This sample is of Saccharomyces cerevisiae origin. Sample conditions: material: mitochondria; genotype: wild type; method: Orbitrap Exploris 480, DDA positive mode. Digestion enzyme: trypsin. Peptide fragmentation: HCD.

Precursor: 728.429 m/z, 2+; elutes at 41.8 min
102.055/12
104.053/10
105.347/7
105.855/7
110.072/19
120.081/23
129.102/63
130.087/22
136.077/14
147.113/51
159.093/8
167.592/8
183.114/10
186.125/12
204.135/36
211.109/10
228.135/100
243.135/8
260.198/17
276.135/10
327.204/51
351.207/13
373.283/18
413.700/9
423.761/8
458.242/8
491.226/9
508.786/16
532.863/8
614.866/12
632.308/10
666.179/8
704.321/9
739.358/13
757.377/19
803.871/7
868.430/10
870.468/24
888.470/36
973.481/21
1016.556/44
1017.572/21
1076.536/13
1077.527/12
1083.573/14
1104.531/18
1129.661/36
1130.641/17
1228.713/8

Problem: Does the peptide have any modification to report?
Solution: No modification to report.

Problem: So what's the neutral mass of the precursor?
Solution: Result 1454.843 Da; calc: (m/z − 1.00728) × 2.

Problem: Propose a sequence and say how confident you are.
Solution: LNVLKEQEELIK
Confidence: 99%
Close rivals: none

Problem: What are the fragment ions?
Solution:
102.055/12 [immonium E]
104.053/10 [unknown]
105.347/7 [unknown]
105.855/7 [unknown]
110.072/19 [unknown]
120.081/23 [unknown]
129.102/63 [y1-H2O]
130.087/22 [y1-NH3]
136.077/14 [unknown]
147.113/51 [y1]
159.093/8 [unknown]
167.592/8 [unknown]
183.114/10 [unknown]
186.125/12 [unknown]
204.135/36 [unknown]
211.109/10 [b2-NH3]
228.135/100 [b2]
243.135/8 [internal EL]
260.198/17 [y2]
276.135/10 [unknown]
327.204/51 [b3]
351.207/13 [unknown]
373.283/18 [y3]
413.700/9 [unknown]
423.761/8 [unknown]
458.242/8 [unknown]
491.226/9 [unknown]
508.786/16 [y8^2]
532.863/8 [unknown]
614.866/12 [y10^2]
632.308/10 [unknown]
666.179/8 [unknown]
704.321/9 [unknown]
739.358/13 [unknown]
757.377/19 [unknown]
803.871/7 [unknown]
868.430/10 [unknown]
870.468/24 [y7-H2O]
888.470/36 [y7]
973.481/21 [unknown]
1016.556/44 [unknown]
1017.572/21 [unknown]
1076.536/13 [unknown]
1077.527/12 [unknown]
1083.573/14 [b9]
1104.531/18 [unknown]
1129.661/36 [unknown]
1130.641/17 [unknown]
1228.713/8 [y10]

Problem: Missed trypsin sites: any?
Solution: The enzyme failed to cut after K5, giving a count of 1.